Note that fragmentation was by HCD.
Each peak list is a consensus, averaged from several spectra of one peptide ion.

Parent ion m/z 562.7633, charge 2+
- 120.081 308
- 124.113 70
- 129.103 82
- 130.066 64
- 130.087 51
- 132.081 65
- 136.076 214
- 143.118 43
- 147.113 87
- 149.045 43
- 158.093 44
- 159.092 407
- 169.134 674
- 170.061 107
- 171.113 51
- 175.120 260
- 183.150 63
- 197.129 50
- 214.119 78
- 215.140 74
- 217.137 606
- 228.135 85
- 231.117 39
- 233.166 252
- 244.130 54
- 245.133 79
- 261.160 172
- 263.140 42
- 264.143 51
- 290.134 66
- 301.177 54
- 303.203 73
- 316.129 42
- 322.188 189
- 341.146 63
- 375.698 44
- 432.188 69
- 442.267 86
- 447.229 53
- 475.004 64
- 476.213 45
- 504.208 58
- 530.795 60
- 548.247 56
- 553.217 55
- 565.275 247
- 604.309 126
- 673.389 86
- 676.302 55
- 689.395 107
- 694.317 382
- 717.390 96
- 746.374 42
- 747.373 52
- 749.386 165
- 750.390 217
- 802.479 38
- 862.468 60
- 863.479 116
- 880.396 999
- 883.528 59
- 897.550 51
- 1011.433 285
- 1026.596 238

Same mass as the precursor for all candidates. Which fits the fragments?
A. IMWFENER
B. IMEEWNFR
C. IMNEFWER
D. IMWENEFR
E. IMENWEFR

D fits best. Compare the matched b and y ions: 5 for A, 5 for B, 4 for C, 7 for D and 5 for E.

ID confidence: 99%
Assignments: [(880.396, "y6"), (217.137, "a2"), (159.092, "immonium W"), (694.317, "y5"), (120.081, "immonium F"), (1011.433, "y7"), (175.120, "y1"), (565.275, "y4"), (322.188, "y2"), (245.133, "b2"), (432.188, "y6-NH3++"), (548.247, "y4-NH3"), (676.302, "y5-H2O"), (158.093, "y1-NH3"), (316.129, "internal WE")]